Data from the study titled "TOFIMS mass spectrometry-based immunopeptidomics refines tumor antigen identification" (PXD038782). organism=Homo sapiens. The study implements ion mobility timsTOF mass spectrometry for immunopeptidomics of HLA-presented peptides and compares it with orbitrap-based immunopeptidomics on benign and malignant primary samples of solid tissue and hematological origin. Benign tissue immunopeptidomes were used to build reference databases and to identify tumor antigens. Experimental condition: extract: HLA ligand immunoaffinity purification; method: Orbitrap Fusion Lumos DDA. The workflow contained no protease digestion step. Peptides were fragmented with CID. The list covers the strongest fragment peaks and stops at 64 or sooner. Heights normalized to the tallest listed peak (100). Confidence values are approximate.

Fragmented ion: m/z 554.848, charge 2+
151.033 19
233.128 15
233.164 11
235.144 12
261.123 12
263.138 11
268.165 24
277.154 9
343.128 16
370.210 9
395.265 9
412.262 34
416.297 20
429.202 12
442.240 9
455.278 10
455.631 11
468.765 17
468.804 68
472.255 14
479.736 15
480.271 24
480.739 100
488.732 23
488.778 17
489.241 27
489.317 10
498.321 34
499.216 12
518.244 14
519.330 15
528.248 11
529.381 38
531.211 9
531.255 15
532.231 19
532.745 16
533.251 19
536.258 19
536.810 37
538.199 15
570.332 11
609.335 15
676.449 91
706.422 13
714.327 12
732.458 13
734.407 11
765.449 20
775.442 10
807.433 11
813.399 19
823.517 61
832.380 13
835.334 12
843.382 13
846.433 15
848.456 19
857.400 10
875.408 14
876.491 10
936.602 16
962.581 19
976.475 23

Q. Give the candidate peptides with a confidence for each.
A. ATLFFILRK (99%)

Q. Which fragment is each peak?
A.
| m/z | ion |
|---|---|
| 268.165 | b3-H2O |
| 412.262 | y6^2 |
| 416.297 | y3 |
| 468.804 | y7^2 |
| 519.330 | y8^2 |
| 529.381 | y4 |
| 676.449 | y5 |
| 823.517 | y6 |
| 936.602 | y7 |
| 962.581 | b8 |

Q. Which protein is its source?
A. Mitochondrial ubiquitin ligase activator of NFKB 1 (MUL1, Q969V5), residues 253 to 261.

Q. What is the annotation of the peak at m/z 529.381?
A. m/z 529.381 is assigned as y4, that is, the last 4 residues (ILRK), charge 1+.

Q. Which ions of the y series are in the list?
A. y3, y4, y5, y6, y7 and y8.

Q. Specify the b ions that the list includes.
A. b8.